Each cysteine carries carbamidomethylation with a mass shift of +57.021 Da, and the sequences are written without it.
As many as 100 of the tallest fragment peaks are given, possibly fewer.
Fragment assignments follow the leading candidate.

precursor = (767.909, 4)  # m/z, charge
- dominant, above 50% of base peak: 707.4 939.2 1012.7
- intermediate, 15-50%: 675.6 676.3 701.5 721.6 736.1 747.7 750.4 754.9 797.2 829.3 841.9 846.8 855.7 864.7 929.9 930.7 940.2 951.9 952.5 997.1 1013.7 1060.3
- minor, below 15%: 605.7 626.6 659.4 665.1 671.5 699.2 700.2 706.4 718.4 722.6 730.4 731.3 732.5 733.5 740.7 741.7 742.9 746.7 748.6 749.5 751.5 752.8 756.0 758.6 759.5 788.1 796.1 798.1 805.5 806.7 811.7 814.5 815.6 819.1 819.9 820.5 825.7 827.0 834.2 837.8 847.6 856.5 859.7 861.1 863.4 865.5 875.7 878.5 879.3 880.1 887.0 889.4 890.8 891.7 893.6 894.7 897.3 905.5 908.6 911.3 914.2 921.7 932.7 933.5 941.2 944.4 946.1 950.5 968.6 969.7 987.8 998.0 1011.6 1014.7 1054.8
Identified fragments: y16²⁺ 864.7, y19²⁺ 1060.3, b9 950.5, b8 863.4, b15²⁺ 814.5, y6 718.4
Rank 1: LPHSLDLSSPYMANTINSALKPLETLSR
Est. probability: 90%
Lower-ranked matches: n/a
Mods: none; Chemical formula: C135H222N36O43S; Theoretical neutral mass: 3067.6012 Da; Explained intensity: 6%; Cleavages seen: 5 of 27; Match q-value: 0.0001; Observed mass: 3067.607 Da; Residues whose order the peaks leave open: L1-S8, P10-M12, A13-T15, I16-P22, L23-R28

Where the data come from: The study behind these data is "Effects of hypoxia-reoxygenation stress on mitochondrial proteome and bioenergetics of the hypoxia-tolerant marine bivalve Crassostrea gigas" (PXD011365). Sample organism: Magallana gigas. Experimental condition: material: gill mitochondria; extract: phosphoprotein-enriched mitochondrial proteins. Proteins were cut into peptides with trypsin. Fragment masses are of low resolution, good to about 0.5 m/z.